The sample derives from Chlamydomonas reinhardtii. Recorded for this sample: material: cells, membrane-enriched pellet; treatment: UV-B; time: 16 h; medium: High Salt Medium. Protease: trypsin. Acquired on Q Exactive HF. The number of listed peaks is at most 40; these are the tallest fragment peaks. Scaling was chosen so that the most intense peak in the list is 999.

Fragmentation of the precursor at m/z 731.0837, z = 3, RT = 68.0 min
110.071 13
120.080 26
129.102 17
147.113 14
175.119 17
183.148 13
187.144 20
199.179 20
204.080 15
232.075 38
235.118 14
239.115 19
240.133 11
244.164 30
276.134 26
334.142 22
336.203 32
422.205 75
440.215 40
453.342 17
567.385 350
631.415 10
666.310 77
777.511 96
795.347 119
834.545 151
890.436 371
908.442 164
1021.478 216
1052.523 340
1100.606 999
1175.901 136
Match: TLGKPTPVSAEEFGPLPPLIK, 90%
Chemical formula: C103H167N23O29
Precursor error: -0.3 ppm
Intensity explained: 17%
Backbone bonds with an ion: 4 of 20
Source protein: Uncharacterized protein (CHLRE_02g106850v5, A8I3Y8)
Location: 294-314
Species: Chlamydomonas reinhardtii
Neutral mass: 2190.229 Da
Identified fragments:
ion	m/z
y1	147.113
y3++	187.144
y5	567.385
y8	834.545
y1-H2O	129.102
a3	244.164
Imm-F	120.080